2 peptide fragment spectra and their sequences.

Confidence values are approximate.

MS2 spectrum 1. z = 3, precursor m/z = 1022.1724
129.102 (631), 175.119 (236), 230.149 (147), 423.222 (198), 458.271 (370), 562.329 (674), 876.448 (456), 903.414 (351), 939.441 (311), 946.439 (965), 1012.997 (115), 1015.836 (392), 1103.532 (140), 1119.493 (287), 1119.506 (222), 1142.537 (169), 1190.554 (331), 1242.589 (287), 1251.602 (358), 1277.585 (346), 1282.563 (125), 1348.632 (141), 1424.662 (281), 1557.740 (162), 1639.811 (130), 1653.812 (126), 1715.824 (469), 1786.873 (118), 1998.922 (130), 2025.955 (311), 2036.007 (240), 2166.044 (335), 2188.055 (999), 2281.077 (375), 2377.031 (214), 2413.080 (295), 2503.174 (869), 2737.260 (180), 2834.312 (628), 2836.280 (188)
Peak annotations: 175.12: y_1+, 458.27: y_4+, 903.41: y_8+, 1103.53: y_10+, 1190.55: y_11+, 1277.59: y_12+, 1424.66: y_13+, 1715.82: y_15+, 2737.26: y_25+, 2834.31: y_26+, 230.15: b_2+, 1348.63: b_13+, 1639.81: b_15+, 1786.87: b_16+, 423.22: internal PPLD
Candidates:
1. TKPPLDHNASATDYKFSSSIENSDSPVR as its M+1 isotope - 90%
Mods: none; Calculated monoisotopic mass: 3062.4581 Da; Protein match: Supervillin (SVIL, O95425); Location: 896-923

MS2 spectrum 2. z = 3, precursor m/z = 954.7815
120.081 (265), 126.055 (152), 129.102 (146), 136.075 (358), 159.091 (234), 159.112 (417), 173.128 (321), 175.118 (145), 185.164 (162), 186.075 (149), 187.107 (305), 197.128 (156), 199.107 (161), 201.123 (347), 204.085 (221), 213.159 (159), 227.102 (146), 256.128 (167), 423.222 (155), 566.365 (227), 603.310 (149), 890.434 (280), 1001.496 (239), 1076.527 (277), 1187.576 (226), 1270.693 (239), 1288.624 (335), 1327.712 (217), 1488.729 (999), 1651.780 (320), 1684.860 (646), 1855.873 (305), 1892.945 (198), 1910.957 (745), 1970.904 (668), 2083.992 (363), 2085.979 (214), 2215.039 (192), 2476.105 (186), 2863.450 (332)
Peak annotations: 890.43: y_7+, 1076.53: y_9+, 1488.73: y_13+, 1651.78: y_14+, 1855.87: y_16+, 1970.90: y_17+, 2083.99: y_18+, 2215.04: y_19+, 2476.11: y_21+, 187.11: b_2+, 129.10: y_1-H2O+, 256.13: b_3-H2O+, 159.11: a_2+, 173.13: internal SL-CO, 201.12: internal SL, 120.08: immonium F, 136.08: immonium Y, 159.09: immonium W
Candidates:
1. SVSLTC(cam)MIN(deam)GFYPSDISVEWEKNGK - 85%
Mods: carbamidomethylation on C6 and deamidation on N9; Calculated monoisotopic mass: 2861.3252 Da

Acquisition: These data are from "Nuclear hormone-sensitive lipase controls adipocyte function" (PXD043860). The biological source of the sample is Homo sapiens. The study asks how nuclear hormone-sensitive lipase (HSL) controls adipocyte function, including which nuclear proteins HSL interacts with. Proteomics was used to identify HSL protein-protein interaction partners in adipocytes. S-trap trypsin digestion overnight; nanoLC-MS/MS on UltiMate 3000 with C18 column, 60 min gradient; Q Exactive Plus data-dependent acquisition, top 10 HCD, Orbitrap MS1 70000 and MS2 17500 resolution. The protease used was trypsin. Where isotope peaks gave a fragment's charge, it was converted to its singly charged m/z.